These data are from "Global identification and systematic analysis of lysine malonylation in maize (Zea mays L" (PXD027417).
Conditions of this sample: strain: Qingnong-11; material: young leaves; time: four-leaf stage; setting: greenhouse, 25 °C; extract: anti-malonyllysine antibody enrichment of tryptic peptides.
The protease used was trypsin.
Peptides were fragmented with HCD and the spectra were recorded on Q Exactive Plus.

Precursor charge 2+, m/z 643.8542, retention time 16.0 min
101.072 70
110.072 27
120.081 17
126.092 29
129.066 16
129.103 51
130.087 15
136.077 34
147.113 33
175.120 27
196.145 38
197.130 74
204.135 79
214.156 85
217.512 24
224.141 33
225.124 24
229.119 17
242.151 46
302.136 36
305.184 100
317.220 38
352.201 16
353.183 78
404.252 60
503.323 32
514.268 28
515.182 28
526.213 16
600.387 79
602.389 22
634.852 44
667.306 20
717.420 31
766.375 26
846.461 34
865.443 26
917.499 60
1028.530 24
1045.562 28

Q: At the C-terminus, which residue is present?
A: Lysine [K].

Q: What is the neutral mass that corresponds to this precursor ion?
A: Computed: 1285.694 Da. Method: (m/z − 1.00728) × 2.

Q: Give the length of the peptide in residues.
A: Length: 12 residues.

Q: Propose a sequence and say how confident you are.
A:
1. QLQAEDVVVTGK	0.99

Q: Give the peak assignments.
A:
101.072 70 a1
110.072 27 ?
120.081 17 ?
126.092 29 ?
129.066 16 ?
129.103 51 y1-H2O
130.087 15 y1-NH3
136.077 34 ?
147.113 33 y1
175.120 27 ?
196.145 38 ?
197.130 74 ?
204.135 79 y2
214.156 85 a2
217.512 24 ?
224.141 33 b2-H2O
225.124 24 b2-NH3
229.119 17 ?
242.151 46 b2
302.136 36 ?
305.184 100 y3
317.220 38 ?
352.201 16 b3-H2O
353.183 78 b3-NH3
404.252 60 y4
503.323 32 y5
514.268 28 ?
515.182 28 ?
526.213 16 ?
600.387 79 ?
602.389 22 y6
634.852 44 precursor-H2O²⁺
667.306 20 b6-H2O
717.420 31 y7
766.375 26 b7-H2O
846.461 34 y8
865.443 26 b8-H2O
917.499 60 y9
1028.530 24 y10-NH3
1045.562 28 y10

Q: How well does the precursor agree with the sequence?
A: By calculation the m/z is 643.8512, which means an error of +4.7 ppm.

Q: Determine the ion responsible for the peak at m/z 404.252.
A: The ion at m/z 404.252 is y4, corresponding to the last 4 residues (VTGK), charge 1+.

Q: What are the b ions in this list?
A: b2.

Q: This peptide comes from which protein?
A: 30S ribosomal protein S1 (ZEAMMB73_Zm00001d047581, A0A1D6PBN3), residues 192 to 203; it is shared, with other genes numbering 2.